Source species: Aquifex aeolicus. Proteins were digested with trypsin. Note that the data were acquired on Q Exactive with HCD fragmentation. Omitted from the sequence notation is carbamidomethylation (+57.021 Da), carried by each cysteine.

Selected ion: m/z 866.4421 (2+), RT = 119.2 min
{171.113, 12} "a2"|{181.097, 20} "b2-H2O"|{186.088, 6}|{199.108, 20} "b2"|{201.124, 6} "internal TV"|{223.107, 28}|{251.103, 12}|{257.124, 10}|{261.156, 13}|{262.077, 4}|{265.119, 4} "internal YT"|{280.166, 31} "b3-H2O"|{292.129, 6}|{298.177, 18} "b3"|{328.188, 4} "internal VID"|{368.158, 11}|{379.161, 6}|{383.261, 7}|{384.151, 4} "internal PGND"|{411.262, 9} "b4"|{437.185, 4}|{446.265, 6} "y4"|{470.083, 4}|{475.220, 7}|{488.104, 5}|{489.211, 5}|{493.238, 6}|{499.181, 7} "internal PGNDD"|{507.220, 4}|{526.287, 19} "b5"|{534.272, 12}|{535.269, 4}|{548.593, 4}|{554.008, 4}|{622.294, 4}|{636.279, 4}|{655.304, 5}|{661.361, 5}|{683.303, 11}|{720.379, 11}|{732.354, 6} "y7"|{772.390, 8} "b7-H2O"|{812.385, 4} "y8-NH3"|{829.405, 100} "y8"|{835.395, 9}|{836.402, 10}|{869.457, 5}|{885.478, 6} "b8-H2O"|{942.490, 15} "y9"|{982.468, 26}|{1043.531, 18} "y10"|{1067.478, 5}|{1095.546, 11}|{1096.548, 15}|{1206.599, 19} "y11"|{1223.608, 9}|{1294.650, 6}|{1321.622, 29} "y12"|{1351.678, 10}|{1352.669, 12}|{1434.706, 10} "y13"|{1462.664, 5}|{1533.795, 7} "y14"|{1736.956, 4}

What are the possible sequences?
PTVIDYTIPGNDDAIK [99%]

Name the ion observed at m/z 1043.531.
At m/z 1043.531 the ion is y10, which denotes the last 10 residues (TIPGNDDAIK), charge 1+.

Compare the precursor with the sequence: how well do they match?
With a calculated m/z of 866.4436, the error comes to -1.8 ppm.